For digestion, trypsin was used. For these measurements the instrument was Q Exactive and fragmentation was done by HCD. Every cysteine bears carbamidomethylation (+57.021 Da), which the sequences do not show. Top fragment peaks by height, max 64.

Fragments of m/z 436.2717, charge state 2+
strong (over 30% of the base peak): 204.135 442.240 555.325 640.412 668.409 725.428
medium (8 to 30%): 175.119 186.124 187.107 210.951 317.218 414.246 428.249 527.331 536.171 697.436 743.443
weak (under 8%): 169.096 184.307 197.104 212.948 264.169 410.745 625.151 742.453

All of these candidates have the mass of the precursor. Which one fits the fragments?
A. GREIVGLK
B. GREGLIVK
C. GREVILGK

GREVILGK, listed as C. Matched b and y ions per candidate: 3 for A, 1 for B and 6 for C.

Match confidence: 0.98
Peak annotations: 555.325 (b5) | 204.135 (y2) | 668.409 (b6) | 725.428 (b7) | 640.412 (a6) | 442.240 (b4) | 317.218 (y3) | 186.124 (y2-H2O) | 527.331 (a5) | 697.436 (a7) | 187.107 (y2-NH3) | 414.246 (a4) | 197.104 (b2-NH3)